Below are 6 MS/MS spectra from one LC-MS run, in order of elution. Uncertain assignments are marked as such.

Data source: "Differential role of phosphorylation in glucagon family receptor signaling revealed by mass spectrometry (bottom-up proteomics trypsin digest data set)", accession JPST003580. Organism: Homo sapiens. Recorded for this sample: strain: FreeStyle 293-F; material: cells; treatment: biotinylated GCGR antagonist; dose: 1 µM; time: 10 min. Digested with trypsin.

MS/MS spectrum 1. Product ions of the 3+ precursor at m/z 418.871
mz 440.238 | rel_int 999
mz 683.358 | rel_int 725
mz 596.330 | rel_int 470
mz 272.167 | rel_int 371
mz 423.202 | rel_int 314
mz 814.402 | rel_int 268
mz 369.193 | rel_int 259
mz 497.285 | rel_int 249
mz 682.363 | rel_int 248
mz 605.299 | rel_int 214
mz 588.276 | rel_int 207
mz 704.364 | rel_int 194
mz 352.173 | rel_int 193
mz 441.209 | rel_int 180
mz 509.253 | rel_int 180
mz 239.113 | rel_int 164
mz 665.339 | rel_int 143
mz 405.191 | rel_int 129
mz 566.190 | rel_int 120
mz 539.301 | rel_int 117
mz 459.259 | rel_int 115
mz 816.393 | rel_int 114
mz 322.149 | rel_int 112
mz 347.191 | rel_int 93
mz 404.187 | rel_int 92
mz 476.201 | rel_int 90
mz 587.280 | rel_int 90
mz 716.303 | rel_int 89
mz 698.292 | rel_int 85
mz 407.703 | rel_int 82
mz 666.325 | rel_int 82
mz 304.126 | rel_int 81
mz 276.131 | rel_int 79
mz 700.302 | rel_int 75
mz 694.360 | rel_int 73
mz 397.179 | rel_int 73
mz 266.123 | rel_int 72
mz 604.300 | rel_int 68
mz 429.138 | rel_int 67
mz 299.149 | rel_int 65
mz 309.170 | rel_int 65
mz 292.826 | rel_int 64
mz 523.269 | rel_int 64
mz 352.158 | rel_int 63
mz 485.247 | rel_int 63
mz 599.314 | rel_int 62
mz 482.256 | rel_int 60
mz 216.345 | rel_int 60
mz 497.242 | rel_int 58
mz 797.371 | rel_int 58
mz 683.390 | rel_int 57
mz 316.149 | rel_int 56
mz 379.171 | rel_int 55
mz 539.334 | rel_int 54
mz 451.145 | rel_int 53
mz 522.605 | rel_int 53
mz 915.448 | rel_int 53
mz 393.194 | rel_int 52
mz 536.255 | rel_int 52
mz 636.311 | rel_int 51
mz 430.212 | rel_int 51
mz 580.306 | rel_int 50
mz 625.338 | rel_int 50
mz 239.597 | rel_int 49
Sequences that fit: none found
Observed mass: 1253.591 Da

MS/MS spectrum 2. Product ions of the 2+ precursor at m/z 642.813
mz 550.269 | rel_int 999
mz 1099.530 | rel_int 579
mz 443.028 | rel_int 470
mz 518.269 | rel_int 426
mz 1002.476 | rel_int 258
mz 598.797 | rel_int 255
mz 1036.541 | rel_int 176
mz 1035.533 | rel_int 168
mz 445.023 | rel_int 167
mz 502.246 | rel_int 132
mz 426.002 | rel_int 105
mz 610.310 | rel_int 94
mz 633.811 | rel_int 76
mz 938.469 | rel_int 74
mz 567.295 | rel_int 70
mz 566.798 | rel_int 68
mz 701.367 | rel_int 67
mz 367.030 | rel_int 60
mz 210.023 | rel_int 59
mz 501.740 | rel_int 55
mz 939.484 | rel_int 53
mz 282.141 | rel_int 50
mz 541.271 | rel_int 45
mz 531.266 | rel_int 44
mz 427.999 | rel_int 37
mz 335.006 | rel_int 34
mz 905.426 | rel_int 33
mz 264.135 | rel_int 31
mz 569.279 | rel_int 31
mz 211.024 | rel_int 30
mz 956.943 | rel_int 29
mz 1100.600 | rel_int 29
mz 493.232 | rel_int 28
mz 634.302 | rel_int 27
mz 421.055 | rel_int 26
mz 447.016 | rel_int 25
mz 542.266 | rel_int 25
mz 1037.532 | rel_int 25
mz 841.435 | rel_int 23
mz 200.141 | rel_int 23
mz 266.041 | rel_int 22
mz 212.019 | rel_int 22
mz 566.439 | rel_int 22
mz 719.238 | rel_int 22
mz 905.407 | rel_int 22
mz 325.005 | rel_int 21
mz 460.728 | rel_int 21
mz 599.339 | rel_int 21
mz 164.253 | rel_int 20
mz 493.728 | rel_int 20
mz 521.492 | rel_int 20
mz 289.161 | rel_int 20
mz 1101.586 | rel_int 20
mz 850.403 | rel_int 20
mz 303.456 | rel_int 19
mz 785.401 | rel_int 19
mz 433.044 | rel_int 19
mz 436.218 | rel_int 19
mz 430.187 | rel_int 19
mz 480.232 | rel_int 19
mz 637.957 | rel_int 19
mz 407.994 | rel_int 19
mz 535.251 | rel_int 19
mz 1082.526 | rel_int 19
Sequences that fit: no peptide assigned
Observed mass: 1283.611 Da
Some peaks fit a peptide that may have been co-isolated: SPPPGM(ox)GLNQNR, charge 2, m/z 642.31; its peaks: y2 289.161, b5 436.218, y4 531.266, y6 701.367, y8 905.426, y9 1002.476, y10 1099.530

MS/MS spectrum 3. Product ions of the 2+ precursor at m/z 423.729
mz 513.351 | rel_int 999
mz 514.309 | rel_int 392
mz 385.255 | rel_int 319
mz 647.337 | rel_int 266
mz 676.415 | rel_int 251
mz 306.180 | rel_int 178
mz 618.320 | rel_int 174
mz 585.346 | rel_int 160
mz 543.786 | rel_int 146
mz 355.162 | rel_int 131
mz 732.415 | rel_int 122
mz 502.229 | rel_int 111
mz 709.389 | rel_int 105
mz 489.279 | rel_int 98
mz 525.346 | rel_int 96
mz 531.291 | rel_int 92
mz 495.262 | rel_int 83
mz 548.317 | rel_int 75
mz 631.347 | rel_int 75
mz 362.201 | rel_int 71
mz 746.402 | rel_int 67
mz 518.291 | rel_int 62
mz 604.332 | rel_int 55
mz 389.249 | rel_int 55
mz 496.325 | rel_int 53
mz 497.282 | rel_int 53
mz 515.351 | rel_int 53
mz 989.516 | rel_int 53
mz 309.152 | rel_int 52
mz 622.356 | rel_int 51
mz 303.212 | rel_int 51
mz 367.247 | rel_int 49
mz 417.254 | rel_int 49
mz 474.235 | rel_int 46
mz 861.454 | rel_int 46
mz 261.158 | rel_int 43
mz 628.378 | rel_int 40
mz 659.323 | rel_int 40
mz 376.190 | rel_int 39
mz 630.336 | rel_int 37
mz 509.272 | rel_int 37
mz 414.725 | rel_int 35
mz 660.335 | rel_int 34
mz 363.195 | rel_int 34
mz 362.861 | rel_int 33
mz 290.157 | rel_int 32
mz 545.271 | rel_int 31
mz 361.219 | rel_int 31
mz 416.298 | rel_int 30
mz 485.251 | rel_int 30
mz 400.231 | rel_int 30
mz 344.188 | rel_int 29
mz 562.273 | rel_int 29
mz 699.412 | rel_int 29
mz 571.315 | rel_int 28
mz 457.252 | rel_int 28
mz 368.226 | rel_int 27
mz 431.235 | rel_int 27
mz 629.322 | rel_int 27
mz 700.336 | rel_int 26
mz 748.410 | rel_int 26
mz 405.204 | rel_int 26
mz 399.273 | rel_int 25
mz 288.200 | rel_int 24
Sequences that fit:
1) HSLFGTGK [high, 90%]
Intensity explained: 7%
Taxon: Homo sapiens
Observed mass: 845.443 Da
Assignments:
- 362.201: y4
- 414.725: parent-H2O^2
- 457.252: a4
- 485.251: b4
- 509.272: y5
- 622.356: y6
- 700.336: b7
- 709.389: y7

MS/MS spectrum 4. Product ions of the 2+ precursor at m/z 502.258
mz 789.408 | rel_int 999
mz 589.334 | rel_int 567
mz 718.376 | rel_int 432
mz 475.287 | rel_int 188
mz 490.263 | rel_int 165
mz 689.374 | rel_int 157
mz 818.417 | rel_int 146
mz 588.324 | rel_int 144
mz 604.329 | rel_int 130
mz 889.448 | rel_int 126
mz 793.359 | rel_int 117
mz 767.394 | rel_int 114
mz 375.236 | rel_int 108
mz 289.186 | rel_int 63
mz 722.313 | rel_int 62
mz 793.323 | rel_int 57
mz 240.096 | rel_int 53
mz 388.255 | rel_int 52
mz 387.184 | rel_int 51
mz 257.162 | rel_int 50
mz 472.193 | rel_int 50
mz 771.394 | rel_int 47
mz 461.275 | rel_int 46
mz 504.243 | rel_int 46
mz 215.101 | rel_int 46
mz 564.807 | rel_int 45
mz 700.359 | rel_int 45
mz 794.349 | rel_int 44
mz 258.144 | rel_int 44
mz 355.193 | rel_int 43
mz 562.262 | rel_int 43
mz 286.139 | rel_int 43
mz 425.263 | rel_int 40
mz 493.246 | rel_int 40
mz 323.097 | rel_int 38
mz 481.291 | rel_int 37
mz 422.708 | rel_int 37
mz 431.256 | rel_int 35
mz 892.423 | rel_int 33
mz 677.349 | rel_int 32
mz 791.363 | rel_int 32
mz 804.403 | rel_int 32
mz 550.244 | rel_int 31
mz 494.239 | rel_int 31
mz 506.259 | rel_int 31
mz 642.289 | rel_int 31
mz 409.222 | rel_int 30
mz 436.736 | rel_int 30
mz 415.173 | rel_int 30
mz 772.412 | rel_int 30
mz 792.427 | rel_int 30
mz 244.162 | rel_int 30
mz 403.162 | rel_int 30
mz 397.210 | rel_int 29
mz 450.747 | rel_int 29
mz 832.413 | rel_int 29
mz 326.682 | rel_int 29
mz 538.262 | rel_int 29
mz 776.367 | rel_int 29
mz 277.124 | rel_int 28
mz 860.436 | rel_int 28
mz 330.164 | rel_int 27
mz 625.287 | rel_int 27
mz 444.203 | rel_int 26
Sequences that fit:
1) DVAEVDTVR [very high, 99%]
Intensity explained: 49%
Taxon: Homo sapiens
Observed mass: 1002.501 Da
Assignments:
- 215.101: b2
- 257.162: y2-NH3
- 258.144: a3
- 286.139: b3
- 375.236: y3
- 490.263: y4
- 493.246: parent-H2O^2
- 589.334: y5
- 700.359: y6-H2O
- 718.376: y6
- 771.394: y7-H2O
- 789.408: y7
Looks chimeric with: LAETYLHR, charge 2, m/z 501.77; its peaks: y3 425.263, y4 588.324, y5 689.374, y6 818.417, y7 889.448

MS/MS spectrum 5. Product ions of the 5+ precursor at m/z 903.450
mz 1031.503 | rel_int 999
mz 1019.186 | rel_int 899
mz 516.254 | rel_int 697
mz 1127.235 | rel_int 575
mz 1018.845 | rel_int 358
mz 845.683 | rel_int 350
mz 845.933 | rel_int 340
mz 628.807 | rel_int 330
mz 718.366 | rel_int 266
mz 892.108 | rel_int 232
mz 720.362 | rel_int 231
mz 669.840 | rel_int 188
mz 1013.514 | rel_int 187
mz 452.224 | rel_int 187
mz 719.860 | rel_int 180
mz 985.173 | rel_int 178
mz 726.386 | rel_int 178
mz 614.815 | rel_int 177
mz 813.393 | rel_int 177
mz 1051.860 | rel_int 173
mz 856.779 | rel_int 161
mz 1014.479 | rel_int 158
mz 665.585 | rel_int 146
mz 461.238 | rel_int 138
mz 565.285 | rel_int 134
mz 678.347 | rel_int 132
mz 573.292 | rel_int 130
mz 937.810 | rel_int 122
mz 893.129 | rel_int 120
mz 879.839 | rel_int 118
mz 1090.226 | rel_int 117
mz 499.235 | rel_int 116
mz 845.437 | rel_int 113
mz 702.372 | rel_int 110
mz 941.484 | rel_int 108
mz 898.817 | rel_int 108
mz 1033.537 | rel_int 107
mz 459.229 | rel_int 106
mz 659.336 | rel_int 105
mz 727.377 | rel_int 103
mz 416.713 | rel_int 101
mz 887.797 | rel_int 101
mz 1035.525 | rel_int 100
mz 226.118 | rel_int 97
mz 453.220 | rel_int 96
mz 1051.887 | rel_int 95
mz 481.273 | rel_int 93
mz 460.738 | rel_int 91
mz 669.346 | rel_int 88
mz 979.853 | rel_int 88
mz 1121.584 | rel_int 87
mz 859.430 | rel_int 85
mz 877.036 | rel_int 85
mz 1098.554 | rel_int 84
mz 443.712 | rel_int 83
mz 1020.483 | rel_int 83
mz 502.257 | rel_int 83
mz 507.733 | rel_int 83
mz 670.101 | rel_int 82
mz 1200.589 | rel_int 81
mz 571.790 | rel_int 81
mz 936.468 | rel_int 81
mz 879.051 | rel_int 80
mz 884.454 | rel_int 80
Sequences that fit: unknown
Observed mass: 4512.214 Da

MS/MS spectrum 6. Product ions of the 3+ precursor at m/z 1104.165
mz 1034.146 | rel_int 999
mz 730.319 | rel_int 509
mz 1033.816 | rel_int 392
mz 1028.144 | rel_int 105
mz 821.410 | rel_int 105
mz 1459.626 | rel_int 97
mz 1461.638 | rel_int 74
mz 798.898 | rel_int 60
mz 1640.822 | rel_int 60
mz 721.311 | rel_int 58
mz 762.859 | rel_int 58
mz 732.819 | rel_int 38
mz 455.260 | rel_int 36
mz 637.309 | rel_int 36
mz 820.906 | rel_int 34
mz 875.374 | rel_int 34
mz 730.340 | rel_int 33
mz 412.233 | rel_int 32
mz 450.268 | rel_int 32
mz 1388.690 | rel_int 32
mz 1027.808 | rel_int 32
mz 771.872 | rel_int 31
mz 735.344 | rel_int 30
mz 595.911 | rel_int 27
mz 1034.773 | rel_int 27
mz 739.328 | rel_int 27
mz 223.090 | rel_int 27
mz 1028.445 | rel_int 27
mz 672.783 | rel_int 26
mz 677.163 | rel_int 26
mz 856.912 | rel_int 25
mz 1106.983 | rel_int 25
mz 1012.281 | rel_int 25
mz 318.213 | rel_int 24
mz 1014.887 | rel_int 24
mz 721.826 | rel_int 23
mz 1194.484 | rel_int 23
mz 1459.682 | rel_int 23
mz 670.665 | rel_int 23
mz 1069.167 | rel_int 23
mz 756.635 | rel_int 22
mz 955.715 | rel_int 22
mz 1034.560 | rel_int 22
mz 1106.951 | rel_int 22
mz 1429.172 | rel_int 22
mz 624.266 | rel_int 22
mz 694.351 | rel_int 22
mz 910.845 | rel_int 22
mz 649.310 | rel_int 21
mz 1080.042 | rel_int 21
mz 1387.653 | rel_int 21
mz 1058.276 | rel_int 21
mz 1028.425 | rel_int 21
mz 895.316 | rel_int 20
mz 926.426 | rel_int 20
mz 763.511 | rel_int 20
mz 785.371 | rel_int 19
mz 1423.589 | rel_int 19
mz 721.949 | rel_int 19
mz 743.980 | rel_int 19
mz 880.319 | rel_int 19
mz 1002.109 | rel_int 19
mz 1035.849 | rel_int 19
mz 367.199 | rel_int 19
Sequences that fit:
1) FPPLGGGGGIGYEANPGVPPATM(ox)SGSMMGSDMVR [very low, 20%]
2) FPPLGGGGGIGYEANPGVPPATMSGSMM(ox)GSDMVR [very low, 15%]
3) FPPLGGGGGIGYEANPGVPPATMSGSM(ox)MGSDMVR [very low, 15%]
4) FPPLGGGGGIGYEANPGVPPATMSGSMMGSDM(ox)VR [very low, 5%]
These differ only in where the modification sits.
Observed mass: 3309.473 Da
Assignments, assuming the first:
- 455.260: b4
- 1387.653: b15
- 1640.822: b18